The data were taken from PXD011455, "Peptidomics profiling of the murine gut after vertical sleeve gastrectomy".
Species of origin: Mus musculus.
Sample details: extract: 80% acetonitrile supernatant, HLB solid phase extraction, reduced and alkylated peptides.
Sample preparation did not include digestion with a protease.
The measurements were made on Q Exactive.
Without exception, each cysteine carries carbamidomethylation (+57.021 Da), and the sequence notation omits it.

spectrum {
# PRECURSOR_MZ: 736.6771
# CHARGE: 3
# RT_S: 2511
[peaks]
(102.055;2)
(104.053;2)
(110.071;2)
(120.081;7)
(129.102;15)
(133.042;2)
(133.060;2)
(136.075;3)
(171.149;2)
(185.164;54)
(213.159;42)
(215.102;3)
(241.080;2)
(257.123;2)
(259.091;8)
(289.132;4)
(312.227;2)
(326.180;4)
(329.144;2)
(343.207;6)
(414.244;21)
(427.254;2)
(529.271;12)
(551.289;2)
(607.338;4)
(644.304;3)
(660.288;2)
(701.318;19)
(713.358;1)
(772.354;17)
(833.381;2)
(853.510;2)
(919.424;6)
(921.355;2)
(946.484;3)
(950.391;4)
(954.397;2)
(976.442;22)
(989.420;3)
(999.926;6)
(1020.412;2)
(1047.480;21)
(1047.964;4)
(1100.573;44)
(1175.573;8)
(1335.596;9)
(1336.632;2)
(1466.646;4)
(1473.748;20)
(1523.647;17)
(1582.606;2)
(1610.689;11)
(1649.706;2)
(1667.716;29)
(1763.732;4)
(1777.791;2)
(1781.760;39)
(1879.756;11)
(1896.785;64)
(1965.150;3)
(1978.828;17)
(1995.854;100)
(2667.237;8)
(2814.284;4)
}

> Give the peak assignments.
y20 1995.854, y19 1896.785, a2 185.164, b2 213.159, y18 1781.760, y17 1667.716, y10 976.442, y4 414.244, y11 1047.480, y7 701.318, y8 772.354, y20-NH3 1978.828, y5 529.271, y16 1610.689, y19-NH3 1879.756, y13 1335.596, y12 1175.573, imm. F 120.081, y9 919.424, y3 343.207, y14 1466.646, y21 2+ 1047.964, CK internal 289.132, y3-NH3 326.180, y20-H2O 2+ 989.420, VD internal 215.102, b3 312.227, b4 427.254, y17-H2O 1649.706, imm. C(cam) 133.042, VDN internal 329.144, imm. M 104.053

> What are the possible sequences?
LVVDNGSGMCKAGFAGDDAPRA
Confidence: 99%